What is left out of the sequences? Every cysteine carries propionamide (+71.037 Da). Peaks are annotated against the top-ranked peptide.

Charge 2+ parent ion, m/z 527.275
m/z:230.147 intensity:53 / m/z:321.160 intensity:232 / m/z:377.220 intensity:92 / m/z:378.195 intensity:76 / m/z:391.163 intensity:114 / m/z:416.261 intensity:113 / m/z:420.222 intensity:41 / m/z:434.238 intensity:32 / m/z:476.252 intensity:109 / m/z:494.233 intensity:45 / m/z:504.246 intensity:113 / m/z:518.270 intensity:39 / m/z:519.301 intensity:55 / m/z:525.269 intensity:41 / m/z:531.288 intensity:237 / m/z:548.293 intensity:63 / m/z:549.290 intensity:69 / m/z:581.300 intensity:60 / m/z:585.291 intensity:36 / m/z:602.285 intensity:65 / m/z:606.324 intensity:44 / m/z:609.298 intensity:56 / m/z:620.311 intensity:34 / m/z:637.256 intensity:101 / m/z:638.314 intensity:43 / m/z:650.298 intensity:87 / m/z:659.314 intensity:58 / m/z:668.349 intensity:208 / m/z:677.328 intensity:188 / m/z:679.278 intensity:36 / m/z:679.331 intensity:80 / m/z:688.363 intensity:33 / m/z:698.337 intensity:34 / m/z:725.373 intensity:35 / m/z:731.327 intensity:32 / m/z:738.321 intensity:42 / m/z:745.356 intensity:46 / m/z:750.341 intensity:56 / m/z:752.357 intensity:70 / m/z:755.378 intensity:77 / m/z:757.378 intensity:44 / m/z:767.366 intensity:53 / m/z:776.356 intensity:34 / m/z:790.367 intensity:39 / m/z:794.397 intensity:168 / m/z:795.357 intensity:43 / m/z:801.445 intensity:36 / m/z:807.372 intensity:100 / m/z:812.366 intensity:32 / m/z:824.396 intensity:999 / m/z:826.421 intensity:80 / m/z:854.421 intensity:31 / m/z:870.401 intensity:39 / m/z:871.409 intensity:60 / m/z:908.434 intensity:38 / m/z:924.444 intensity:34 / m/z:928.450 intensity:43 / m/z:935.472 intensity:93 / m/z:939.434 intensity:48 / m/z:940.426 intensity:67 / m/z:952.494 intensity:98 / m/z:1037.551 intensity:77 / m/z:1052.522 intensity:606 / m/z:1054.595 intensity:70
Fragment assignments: 321.160 y2 +CK; 434.238 y3 +L; 548.293 y4 +N; 677.328 y5 +E; 824.396 y6 +F; 952.494 y7 +K; 230.147 b2 +TK; 377.220 b3 +F; 620.311 b5 +EN; 659.314 y5-H2O; 807.372 y6-NH3; 935.472 y7-NH3; 602.285 b5-H2O; 518.270 precursor-H2O²⁺; 391.163 internal FEN; 504.246 internal FENL
Top candidate: TKFENLCK
Conf.: very high, 99%
Modifications: only the fixed ones | Chemical formula: C46H76N12O14S | Calculated mass: 1052.5325 Da | Intensity explained: 40% | Cleavages seen: 6 of 7 | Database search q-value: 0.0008 | Measured neutral mass: 1052.535 Da | Residues whose order the peaks leave open: C7-K8

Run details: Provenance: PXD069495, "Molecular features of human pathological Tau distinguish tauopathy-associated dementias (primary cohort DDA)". The sample under study is from Homo sapiens. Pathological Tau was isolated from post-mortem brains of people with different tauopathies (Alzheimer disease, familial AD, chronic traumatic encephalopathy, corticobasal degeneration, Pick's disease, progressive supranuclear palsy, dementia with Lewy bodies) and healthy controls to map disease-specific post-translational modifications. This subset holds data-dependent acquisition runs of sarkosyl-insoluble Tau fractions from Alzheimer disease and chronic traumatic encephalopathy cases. Recorded for this sample: material: cerebral cortex; clinical group: chronic traumatic encephalopathy; extract: sarkosyl-insoluble fraction. Proteolysis was carried out with trypsin. Run on timsTOF Pro.